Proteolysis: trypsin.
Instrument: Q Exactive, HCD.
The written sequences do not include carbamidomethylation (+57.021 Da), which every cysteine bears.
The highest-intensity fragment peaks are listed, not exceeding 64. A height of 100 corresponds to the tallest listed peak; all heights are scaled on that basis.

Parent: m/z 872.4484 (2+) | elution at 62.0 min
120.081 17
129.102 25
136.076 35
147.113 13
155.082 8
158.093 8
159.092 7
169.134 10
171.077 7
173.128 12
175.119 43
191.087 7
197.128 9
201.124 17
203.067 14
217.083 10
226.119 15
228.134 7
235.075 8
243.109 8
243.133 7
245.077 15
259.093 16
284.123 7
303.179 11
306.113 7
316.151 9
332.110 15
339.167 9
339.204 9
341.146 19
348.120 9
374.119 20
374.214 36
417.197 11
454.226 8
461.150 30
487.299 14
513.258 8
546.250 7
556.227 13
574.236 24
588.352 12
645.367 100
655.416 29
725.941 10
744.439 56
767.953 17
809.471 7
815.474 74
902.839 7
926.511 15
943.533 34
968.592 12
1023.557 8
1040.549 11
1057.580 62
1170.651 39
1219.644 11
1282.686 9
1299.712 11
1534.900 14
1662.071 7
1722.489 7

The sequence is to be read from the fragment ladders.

With a charge of 2+, the precursor at m/z 872.4484 amounts to 1742.882 Da as a neutral molecule.

The y-ion series, read from the C-terminus, with a start of 19.018 (water plus a proton):
y1 175.119: +156.101 = R
y2 303.179: +128.060 = Q
y3 374.214: +71.035 = A
y4 487.299: +113.085 = L/I
y5 588.352: +101.053 = T
y6 645.367: +57.015 = G
y7 744.439: +99.072 = V
y8 815.474: +71.035 = A
y9 943.533: +128.059 = Q
y10 1057.580: +114.047 = N
y11 1170.651: +113.071 = L/I
y12 1299.712: +129.061 = E
MH+ - last y ion: 444.18 = residues left unassigned

b ions read from the N-terminal end; the starting point is a proton (1.007):
b2 201.124: +200.117 = a gap that fits L/I + S, or T + V (order open)
b3 316.151: +115.027 = D
b5 574.236: +258.085 = tentatively E + E

Across the two ladders, b 316.151 to the complement of y 1299.712: 129.03 = E

From these steps alone: (200.117 Da)DEELNQAVGTLAQR. L is written for L/I.

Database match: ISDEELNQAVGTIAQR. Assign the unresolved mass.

200.117 Da is IS, whose residues add up to 200.116.
The peptide's calculated mass is 1742.880 Da.

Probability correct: 99%
Peak annotations:
m/z 175.119: y1
m/z 303.179: y2
m/z 374.214: y3
m/z 487.299: y4
m/z 588.352: y5
m/z 645.367: y6
m/z 744.439: y7
m/z 815.474: y8
m/z 943.533: y9
m/z 1057.580: y10
m/z 1170.651: y11
m/z 1299.712: y12
m/z 201.124: b2
m/z 316.151: b3
m/z 574.236: b5
m/z 158.093: y1-NH3
m/z 926.511: y9-NH3
m/z 1040.549: y10-NH3
m/z 1282.686: y12-NH3
m/z 556.227: b5-H2O
m/z 173.128: a2
m/z 203.067: int. SD
m/z 217.083: int. DE-CO
m/z 228.134: int. LN
m/z 243.109: int. NQ
m/z 243.133: int. EL
m/z 245.077: int. DE
m/z 259.093: int. EE
m/z 332.110: int. SDE
m/z 374.119: int. DEE
m/z 461.150: int. SDEE